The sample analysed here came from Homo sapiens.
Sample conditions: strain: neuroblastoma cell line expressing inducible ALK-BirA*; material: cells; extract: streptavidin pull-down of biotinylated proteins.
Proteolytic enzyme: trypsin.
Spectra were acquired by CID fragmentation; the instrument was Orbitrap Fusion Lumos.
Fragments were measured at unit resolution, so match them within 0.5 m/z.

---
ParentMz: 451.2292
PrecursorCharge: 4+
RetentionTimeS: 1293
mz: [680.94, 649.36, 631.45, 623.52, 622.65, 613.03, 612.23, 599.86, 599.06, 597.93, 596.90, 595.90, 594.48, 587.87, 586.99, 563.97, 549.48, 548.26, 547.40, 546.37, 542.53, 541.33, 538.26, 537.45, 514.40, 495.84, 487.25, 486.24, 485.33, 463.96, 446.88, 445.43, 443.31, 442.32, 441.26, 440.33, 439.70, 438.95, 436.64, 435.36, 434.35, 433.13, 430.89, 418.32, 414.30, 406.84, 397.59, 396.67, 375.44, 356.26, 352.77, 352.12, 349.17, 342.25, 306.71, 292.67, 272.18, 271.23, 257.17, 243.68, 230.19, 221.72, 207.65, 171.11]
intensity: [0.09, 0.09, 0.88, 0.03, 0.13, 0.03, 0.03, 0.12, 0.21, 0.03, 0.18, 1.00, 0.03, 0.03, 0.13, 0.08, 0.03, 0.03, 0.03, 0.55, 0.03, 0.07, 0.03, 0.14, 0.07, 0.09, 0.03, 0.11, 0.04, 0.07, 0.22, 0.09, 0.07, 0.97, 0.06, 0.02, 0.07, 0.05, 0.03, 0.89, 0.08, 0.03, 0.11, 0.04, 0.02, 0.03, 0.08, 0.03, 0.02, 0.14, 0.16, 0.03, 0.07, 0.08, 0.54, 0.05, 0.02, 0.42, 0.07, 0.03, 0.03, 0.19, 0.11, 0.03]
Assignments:
* 349.17 = y3
* 486.24 = y4
* 495.84 = y8++
* 546.37 = y9++
* 595.90 = y10++
* 631.45 = y11++
* 680.94 = y12++
* 442.32 = b1
* 221.72 = b1++
* 541.33 = b2
* 271.23 = b2++
* 612.23 = b3
* 306.71 = b3++
* 586.99 = y10-H2O++
* 414.30 = a1
* 356.26 = b4++ or y6-H2O++
* 537.45 = b7++ or y9-H2O++
* 446.88 = prec-H2O++++
* 443.31 = b1 isotope
* 487.25 = y4 isotope
* 542.53 = b2 isotope
First choice: [+304.2071]-HVAVTNM[+15.9949]NEHSSR
Chance of being right: 99%
Competing matches: none
Mods: a TMTpro tag on the N-terminus and oxidation on M7
Molecular formula: C67[13C]7H121N23[15N]2O25S
Cleavages seen: 7 of 12